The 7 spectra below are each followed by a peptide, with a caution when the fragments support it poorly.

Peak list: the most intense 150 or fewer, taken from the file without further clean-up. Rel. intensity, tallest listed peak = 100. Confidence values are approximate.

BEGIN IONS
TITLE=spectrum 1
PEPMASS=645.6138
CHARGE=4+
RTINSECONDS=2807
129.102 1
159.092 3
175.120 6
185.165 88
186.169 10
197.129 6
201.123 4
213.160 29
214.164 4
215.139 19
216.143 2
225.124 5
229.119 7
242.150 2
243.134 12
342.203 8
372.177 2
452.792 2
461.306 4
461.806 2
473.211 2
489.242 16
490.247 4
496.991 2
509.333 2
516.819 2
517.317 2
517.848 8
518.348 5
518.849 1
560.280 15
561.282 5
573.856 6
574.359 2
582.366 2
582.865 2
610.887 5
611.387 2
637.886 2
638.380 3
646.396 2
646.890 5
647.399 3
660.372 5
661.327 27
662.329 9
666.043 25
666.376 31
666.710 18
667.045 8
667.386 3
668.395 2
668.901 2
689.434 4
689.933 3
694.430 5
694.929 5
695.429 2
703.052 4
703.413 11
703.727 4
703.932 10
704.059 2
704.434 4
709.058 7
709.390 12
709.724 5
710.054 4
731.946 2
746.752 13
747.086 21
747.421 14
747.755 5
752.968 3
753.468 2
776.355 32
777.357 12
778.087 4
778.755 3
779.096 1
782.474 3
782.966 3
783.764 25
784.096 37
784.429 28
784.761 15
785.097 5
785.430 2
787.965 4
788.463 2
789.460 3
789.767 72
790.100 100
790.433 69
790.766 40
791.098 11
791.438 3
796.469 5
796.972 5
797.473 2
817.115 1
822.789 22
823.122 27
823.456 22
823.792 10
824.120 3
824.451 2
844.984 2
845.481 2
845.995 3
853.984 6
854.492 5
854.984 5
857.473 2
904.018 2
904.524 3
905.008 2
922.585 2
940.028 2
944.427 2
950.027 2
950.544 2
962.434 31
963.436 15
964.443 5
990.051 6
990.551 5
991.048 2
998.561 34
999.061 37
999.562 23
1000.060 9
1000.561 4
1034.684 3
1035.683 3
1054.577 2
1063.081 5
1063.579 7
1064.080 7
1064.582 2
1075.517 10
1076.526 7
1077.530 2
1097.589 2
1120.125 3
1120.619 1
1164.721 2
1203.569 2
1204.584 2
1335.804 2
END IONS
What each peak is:
790.100 → y20+++ iso1
185.165 → a2
789.767 → y20+++
790.433 → y20+++ iso2
790.766 → y20+++ iso3
999.061 → y17++ iso1
998.561 → y17++
776.355 → y7
962.434 → y8
666.376 → y17+++ iso1
213.160 → b2
661.327 → y6
823.122 → y21+++ iso1
666.043 → y17+++
999.562 → y17++ iso2
823.456 → y21+++ iso2
822.789 → y21+++
747.086 → y19+++ iso1
215.139 → internal-EI-CO
666.710 → y17+++ iso2
489.242 → y4
963.436 → y8 iso1
560.280 → y5
747.421 → y19+++ iso2
746.752 → y19+++
709.390 → y18+++ iso1
777.357 → y7 iso1
243.134 → internal-EI
186.169 → a2 iso1
823.792 → y21+++ iso3
1075.517 → y9
1000.060 → y17++ iso3
662.329 → y6 iso1
342.203 → b3
667.045 → y17+++ iso3
229.119 → internal-VE
1063.579 → y18++ iso1
1064.080 → y18++ iso2
709.058 → y18+++
1076.526 → y9 iso1
175.120 → y1
990.051 → y17-NH3++
709.724 → y18+++ iso2
747.755 → y19+++ iso3
225.124 → internal-EI-H2O
1063.081 → y18++
990.551 → y17-NH3++ iso1
561.282 → y5 iso1
964.443 → y8 iso2
490.247 → y4 iso1
214.164 → b2 iso1
710.054 → y18+++ iso3
201.123 → internal-VE-CO
159.092 → imm W
752.968 → b13++
1054.577 → y18-NH3++
753.468 → b13++ iso1
372.177 → internal-EIE
991.048 → y17-NH3++ iso2
944.427 → y8-H2O
1203.569 → y10
242.150 → internal-LQ
216.143 → internal-EI-CO iso1
950.027 → y16++
1064.582 → y18++ iso3
473.211 → y8-NH3++
1077.530 → y9 iso2
857.473 → y14++
Hits:
  LVEIEPGKRIKLQIWDTAGQER 99%
Molecular formula: C115H191N33O34; Bond coverage: 15 of 21; Measured neutral mass: 2578.426 Da; Order not shown by the fragments: G7-K8, R9-L12, G19-E21

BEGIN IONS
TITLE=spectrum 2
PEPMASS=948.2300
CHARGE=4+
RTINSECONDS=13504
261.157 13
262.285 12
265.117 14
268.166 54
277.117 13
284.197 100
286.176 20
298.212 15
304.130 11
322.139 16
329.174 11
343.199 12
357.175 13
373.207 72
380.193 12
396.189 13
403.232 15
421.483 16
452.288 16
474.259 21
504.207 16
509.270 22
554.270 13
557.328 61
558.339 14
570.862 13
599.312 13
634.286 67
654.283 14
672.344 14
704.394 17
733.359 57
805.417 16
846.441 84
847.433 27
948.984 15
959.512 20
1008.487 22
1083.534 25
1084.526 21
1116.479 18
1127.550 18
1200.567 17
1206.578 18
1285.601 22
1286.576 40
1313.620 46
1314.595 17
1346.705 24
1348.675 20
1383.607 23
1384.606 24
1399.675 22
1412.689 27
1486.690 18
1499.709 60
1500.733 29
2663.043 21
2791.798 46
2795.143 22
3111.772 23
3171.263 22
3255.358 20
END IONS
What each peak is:
846.441 → y7
373.207 → y3
634.286 → y5
733.359 → y6
268.166 → b3-H2O
1346.705 → y12
474.259 → y4
959.512 → y8
286.176 → b3
322.139 → internal-TYG
343.199 → internal-TQI
304.130 → internal-TYG-H2O
Hits:
  LATYGITVAELTGDHQLC(cam)KEEISATQIIVC(cam)TPEK via the M+1 peak 45%
  LATYGITVAELTGDHQ(deam)LC(cam)KEEISATQIIVC(cam)TPEK 10%
Measured neutral mass: 3788.891 Da (M+1 peak)

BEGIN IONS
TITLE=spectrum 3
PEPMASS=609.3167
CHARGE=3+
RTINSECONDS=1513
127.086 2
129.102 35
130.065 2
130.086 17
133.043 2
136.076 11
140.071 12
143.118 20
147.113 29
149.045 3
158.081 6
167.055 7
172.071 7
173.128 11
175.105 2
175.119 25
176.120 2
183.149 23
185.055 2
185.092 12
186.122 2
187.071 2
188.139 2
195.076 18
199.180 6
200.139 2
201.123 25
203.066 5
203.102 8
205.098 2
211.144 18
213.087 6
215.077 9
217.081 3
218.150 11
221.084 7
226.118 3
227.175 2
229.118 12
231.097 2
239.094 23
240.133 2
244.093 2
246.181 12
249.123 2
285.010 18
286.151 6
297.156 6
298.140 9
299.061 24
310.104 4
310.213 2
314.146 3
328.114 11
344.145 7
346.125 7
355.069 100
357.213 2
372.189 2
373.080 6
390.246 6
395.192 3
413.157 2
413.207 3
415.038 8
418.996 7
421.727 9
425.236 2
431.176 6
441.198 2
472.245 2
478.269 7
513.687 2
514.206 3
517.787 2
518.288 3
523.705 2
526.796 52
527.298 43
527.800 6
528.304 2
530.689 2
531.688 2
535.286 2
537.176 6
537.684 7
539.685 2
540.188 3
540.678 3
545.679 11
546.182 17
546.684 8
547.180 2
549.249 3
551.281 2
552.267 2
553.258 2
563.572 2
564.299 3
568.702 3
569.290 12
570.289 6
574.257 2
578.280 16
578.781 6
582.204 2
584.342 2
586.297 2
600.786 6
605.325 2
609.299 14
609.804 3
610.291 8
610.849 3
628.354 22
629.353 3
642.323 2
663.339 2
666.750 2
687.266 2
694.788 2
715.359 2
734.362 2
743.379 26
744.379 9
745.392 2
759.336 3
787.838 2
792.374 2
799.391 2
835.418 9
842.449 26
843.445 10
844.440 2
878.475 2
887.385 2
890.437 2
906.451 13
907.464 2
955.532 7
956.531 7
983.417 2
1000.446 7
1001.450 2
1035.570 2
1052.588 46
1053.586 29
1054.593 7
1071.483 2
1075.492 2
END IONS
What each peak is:
526.796 → y9++
1052.588 → y9
527.298 → y9++ iso1
1053.586 → y9 iso1
842.449 → y7
743.379 → y6
175.119 → y1
628.354 → y5
328.114 → b3-H2O
843.445 → y7 iso1
744.379 → y6 iso1
421.727 → y7++
203.102 → a2
1054.593 → y9 iso2
955.532 → y8
344.145 → internal-N(deam)LD
478.269 → y8++
346.125 → b3
956.531 → y8 iso1
527.800 → y9++ iso2
390.246 → y3
431.176 → internal-N(deam)LDS
213.087 → b2-H2O
629.353 → y5 iso1
518.288 → y9-H2O++ iso1
528.304 → y9++ iso3
231.097 → b2
441.198 → b4-H2O
517.787 → y9-H2O++
310.213 → internal-PLV
372.189 → y6++
425.236 → internal-PLVD
176.120 → y1 iso1
Hits:
  ETN(deam)LDSLPLVDTHSKR 99%
Molecular formula: C77H128N22O29; Bond coverage: 9 of 15; Measured neutral mass: 1824.928 Da; Order not shown by the fragments: E1-T2, L4-L7, T12-H13, S14-K15

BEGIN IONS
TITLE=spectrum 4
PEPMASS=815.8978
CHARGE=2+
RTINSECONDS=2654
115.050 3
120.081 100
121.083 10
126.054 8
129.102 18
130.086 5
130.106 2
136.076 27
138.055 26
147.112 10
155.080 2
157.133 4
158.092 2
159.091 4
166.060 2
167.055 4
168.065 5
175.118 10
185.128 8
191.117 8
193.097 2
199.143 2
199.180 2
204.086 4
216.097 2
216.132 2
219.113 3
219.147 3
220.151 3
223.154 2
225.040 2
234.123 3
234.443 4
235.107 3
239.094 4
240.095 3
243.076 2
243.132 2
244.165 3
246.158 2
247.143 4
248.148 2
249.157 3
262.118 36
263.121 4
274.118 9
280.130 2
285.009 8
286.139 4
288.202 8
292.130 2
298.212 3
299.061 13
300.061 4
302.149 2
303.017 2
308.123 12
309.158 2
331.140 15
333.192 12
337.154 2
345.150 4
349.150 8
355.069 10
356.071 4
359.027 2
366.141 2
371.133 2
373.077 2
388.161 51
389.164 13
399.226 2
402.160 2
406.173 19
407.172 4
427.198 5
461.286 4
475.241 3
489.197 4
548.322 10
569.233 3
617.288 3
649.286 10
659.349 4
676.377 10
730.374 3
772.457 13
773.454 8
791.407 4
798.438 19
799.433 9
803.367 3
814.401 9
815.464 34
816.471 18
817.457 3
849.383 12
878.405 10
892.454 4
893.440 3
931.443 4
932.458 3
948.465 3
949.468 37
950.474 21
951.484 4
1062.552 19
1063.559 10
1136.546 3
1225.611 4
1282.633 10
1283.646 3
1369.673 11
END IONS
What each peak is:
120.081 → imm F
388.161 → b4-H2O
949.468 → y8
262.118 → b2
136.076 → imm Y
950.474 → y8 iso1
406.173 → b4
1062.552 → y9
129.102 → y1-H2O
331.140 → b3-H2O
389.164 → b4-H2O iso1
308.123 → internal-SGY
333.192 → y2
1369.673 → y12
121.083 → imm F iso1
676.377 → y5
1063.559 → y9 iso1
548.322 → y4
1282.633 → y11
147.112 → y1
274.118 → internal-FSG-H2O
349.150 → b3
130.086 → y1-NH3
951.484 → y8 iso2
263.121 → b2 iso1
791.407 → y6
159.091 → imm W
461.286 → y3
659.349 → y5-NH3
1225.611 → y10
407.172 → b4 iso1
892.454 → y7
569.233 → b5
234.123 → a2
475.241 → y8++
115.050 → b1
1283.646 → y11 iso1
235.107 → internal-FS
402.160 → internal-GTDQ
292.130 → internal-FSG
216.132 → internal-SK
216.097 → internal-QS
130.106 → y1-H2O iso1
Hits:
  (carb)-AFSGYLGTDQSKWK 99%
Molecular formula: C74H107N19O23; Bond coverage: 13 of 13; Measured neutral mass: 1629.781 Da; Order not shown by the fragments: none

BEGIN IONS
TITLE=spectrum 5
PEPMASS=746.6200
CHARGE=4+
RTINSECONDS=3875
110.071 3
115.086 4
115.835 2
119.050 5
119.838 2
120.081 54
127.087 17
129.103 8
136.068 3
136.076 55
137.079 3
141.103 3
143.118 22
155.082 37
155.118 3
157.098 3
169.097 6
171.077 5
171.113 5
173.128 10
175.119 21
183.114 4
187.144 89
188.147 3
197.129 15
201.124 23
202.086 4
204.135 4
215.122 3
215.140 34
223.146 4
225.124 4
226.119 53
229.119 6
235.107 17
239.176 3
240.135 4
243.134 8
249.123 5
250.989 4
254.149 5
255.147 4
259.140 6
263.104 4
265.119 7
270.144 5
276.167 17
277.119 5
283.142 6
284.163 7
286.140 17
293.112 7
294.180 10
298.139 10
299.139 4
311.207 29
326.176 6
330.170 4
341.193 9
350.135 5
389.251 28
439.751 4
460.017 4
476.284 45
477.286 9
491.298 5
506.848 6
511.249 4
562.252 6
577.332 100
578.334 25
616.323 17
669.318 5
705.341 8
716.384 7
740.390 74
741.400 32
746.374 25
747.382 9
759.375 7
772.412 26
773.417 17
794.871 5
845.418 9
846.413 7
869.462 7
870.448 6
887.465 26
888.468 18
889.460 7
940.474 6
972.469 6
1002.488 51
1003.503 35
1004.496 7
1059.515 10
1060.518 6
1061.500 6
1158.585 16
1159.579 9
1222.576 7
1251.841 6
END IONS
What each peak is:
577.332 → y5
187.144 → a2
740.390 → y6
136.076 → imm Y
120.081 → imm F
1002.488 → y8
476.284 → y4
215.140 → b2
741.400 → y6 iso1
389.251 → y3
887.465 → y7
578.334 → y5 iso1
201.124 → internal-LS
175.119 → y1
888.468 → y7 iso1
276.167 → y2
286.140 → internal-EGV
235.107 → internal-DF-CO
1158.585 → y10
197.129 → b2-H2O
173.128 → internal-LS-CO
1159.579 → y10 iso1
477.286 → y4 iso1
705.341 → b7
243.134 → internal-IE
129.103 → internal-GV-CO
265.119 → internal-YT
293.112 → internal-YE
869.462 → y7-H2O
284.163 → b3-H2O
259.140 → y2-NH3
870.448 → y7-NH3
229.119 → internal-ID
350.135 → internal-YEG
330.170 → internal-SIE
263.104 → internal-DF
183.114 → internal-LS-H2O
225.124 → internal-IE-H2O
188.147 → a2 iso1
157.098 → internal-GV
137.079 → imm Y iso1
Hits:
  TLSSSTQASIEIDSLYEGVDFYTSITR 90%
Molecular formula: C130H203N31O49; Bond coverage: 11 of 26; Measured neutral mass: 2982.451 Da; Order not shown by the fragments: T1-L2, S3-Q7, A8-E17, G18-V19

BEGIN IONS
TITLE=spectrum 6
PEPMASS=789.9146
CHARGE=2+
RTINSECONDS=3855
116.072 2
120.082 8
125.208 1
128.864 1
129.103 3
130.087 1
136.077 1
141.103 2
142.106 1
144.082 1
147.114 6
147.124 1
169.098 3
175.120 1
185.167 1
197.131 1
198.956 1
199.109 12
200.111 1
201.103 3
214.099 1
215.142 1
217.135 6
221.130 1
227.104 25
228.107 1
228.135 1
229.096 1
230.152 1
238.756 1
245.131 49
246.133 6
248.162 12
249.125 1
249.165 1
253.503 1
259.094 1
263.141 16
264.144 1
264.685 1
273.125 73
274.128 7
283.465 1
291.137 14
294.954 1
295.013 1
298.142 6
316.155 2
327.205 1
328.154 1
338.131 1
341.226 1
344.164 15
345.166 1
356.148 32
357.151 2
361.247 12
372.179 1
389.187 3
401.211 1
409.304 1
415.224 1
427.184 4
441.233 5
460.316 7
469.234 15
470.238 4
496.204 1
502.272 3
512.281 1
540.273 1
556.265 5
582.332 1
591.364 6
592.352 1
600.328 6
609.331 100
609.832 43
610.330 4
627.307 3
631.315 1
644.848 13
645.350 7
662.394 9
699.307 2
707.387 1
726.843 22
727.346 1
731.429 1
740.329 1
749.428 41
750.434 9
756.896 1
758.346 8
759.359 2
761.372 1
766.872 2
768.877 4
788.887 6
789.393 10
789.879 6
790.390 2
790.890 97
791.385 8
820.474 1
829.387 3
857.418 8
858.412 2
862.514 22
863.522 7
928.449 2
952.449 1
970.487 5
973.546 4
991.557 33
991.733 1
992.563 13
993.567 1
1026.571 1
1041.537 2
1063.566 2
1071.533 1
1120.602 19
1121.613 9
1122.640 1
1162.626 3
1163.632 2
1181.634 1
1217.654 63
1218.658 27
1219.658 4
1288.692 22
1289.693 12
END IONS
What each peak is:
609.331 → y11++
273.125 → b2-H2O
1217.654 → y11
609.832 → y11++ iso1
749.428 → y7
991.557 → y9
356.148 → internal-PEE
1218.658 → y11 iso1
227.104 → internal-PE
862.514 → y8
1288.692 → y12
1120.602 → y10
263.141 → a2
344.164 → b3-H2O
469.234 → internal-PEEI
291.137 → b2
992.563 → y9 iso1
644.848 → y12++
199.109 → internal-PE-CO
1289.693 → y12 iso1
361.247 → y3
248.162 → y2
750.434 → y7 iso1
1121.613 → y10 iso1
662.394 → y6
120.082 → imm F
645.350 → y12++ iso1
274.128 → b2-H2O iso1
863.522 → y8 iso1
460.316 → y4
591.364 → y5
298.142 → internal-APE
600.328 → y11-H2O++
147.114 → y1
556.265 → internal-PEEIS
1219.658 → y11 iso2
427.184 → internal-APEE
973.546 → y9-H2O
470.238 → internal-PEEI iso1
610.330 → y11++ iso2
389.187 → internal-SAMV
129.103 → y1-H2O
169.098 → internal-AP
627.307 → internal-PEEISA
116.072 → a1
141.103 → internal-AP-CO
699.307 → b6-H2O
357.151 → internal-PEE iso1
259.094 → internal-EE
130.087 → y1-NH3
264.144 → a2 iso1
345.166 → b3-H2O iso1
993.567 → y9 iso2
230.152 → y2-H2O
372.179 → internal-EEI
200.111 → internal-PE-CO iso1
215.142 → internal-LT
228.107 → internal-PE iso1
249.165 → y2 iso1
197.131 → internal-LT-H2O
Hits:
  (ac)-TFAPEEISAMVLTK 99%
Molecular formula: C71H115N15O23S; Bond coverage: 12 of 13; Measured neutral mass: 1577.815 Da; Order not shown by the fragments: T1-F2

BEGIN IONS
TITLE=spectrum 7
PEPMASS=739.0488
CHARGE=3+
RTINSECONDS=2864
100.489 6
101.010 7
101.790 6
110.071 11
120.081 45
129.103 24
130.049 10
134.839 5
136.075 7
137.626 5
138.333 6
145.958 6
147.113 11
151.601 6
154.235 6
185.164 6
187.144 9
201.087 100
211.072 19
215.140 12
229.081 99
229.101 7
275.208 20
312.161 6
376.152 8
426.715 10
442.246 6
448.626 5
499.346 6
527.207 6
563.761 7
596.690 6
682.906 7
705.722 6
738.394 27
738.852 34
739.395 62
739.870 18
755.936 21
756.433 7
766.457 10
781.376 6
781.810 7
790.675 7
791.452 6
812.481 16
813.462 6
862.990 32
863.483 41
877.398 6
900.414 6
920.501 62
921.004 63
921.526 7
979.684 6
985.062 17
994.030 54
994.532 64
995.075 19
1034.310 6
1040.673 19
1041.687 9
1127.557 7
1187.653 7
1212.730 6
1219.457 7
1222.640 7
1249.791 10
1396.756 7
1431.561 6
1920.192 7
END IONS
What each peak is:
201.087 → a2
229.081 → b2
994.532 → y17++ iso1
921.004 → y16++ iso1
920.501 → y16++
994.030 → y17++
120.081 → imm F
862.990 → y15++
129.103 → y1-H2O
755.936 → y13++
275.208 → y2
211.072 → b2-H2O
215.140 → internal-TL
110.071 → imm H
147.113 → y1
130.049 → a1
187.144 → internal-TL-CO
376.152 → b3
756.433 → y13++ iso1
Hits:
  (ac)-DAFDTLFDHAPDKLNVVKK 90%
Molecular formula: C101H155N25O31; Bond coverage: 6 of 18; Measured neutral mass: 2214.125 Da; Order not shown by the fragments: D1-A2, T5-L6, F7-V17

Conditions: This one is from Homo sapiens. Enzyme: trypsin. Peptide fragmentation: HCD.